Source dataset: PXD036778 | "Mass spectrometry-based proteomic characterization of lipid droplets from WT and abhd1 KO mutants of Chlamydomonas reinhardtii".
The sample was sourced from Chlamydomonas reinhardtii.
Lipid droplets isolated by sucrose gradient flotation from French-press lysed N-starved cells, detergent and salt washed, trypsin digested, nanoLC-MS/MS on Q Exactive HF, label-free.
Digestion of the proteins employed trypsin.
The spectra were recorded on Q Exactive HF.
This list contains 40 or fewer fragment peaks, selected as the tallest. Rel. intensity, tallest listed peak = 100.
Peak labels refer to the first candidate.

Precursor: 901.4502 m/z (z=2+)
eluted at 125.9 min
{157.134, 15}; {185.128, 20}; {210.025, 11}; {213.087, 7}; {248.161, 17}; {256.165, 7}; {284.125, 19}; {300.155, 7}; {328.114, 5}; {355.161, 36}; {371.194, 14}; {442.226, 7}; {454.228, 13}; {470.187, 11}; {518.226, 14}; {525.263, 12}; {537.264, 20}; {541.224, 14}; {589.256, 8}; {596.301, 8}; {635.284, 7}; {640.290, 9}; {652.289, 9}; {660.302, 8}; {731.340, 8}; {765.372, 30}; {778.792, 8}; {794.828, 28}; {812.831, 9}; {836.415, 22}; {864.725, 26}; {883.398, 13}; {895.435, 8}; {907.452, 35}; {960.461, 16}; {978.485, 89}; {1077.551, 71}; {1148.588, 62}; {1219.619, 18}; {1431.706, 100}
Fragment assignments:
* 157.134 = a2
* 185.128 = b2
* 213.087 = DP internal
* 248.161 = y2
* 256.165 = b3
* 284.125 = ADP internal
* 300.155 = LAD internal
* 328.114 = DPD internal
* 355.161 = PDAA internal
* 371.194 = b4
* 454.228 = PDAAV internal
* 518.226 = LDAW[+31.9898] internal
* 525.263 = PDAAVA internal
* 537.264 = y4
* 652.289 = y5
* 765.372 = y6
* 836.415 = y7
* 895.435 = b10
* 907.452 = y8
* 960.461 = y9-18
* 978.485 = y9
* 1077.551 = y10
* 1148.588 = y11
* 1219.619 = y12
* 1431.706 = y14
Proposed peptide: ALADPDAAVAAALDAW[+31.9898]TK (confidence 90%)
Mods: dioxidation on W16
Molecular formula: C79H124N20O28
Monoisotopic mass: 1800.8894 Da
Bonds covered: 13 of 17
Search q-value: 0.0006
Source protein: Uncharacterized protein (CHLRE_09g405500v5, A0A2K3DF70)
Organism: Chlamydomonas reinhardtii
Neutral mass: 1800.886 Da